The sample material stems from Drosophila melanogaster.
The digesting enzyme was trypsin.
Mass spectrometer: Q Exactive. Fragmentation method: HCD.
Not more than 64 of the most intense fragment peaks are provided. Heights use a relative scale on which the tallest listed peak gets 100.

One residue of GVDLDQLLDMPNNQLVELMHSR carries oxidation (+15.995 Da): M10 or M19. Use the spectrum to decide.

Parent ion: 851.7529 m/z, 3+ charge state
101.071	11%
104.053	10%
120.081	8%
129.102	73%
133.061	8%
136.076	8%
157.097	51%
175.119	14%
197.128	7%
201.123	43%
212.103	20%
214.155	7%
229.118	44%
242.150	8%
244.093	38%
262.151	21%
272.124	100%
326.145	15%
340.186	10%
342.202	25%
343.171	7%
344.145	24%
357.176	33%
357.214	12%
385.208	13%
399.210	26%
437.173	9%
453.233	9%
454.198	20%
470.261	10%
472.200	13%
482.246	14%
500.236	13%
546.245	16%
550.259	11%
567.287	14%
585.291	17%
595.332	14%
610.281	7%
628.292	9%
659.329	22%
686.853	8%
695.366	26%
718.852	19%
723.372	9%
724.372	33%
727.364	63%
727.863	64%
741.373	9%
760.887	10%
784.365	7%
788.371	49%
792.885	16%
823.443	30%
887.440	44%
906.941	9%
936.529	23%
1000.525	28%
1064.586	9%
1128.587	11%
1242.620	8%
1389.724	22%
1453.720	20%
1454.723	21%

On the basis of y12++ at 727.364, y6 at 788.371 and y7 at 887.440, the site that fits is M19, not M10. The modification is placed on M19, which gives GVDLDQLLDMPNNQLVELM(ox)HSR.

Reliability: 99%
Fragment ions: 175.119 = y1; 262.151 = y2; 399.210 = y3; 546.245 = y4; 659.329 = y5; 788.371 = y6; 887.440 = y7; 1000.525 = y8; 1128.587 = y9; 1242.620 = y10; 1453.720 = y12; 727.364 = y12++; 792.885 = y13++; 906.941 = y15++; 157.097 = b2; 272.124 = b3; 385.208 = b4; 500.236 = b5; 628.292 = b6; 741.373 = b7; 482.246 = y4-CH4SO; 595.332 = y5-CH4SO; 724.372 = y6-CH4SO; 823.443 = y7-CH4SO; 936.529 = y8-CH4SO; 1064.586 = y9-CH4SO; 1389.724 = y12-CH4SO; 695.366 = y12-CH4SO++; 718.852 = y12-NH3++; 760.887 = y13-CH4SO++; 784.365 = y13-NH3++; 610.281 = b6-H2O; 723.372 = b7-H2O; 129.102 = a2; 357.214 = a4; 201.123 = internal DL-CO; 212.103 = internal PN; 214.155 = internal QL-CO; 229.118 = internal DL; 242.150 = internal QL; 244.093 = internal DQ; 326.145 = internal PNN; 342.202 = internal LLD; 344.145 = internal DLD; 357.176 = internal LDQ; 470.261 = internal LDQL; 472.200 = internal DLDQ; 567.287 = internal PNNQL; 101.071 = imm. Q; 104.053 = imm. M; 727.863 = y12++ isotope; 1454.723 = y12 isotope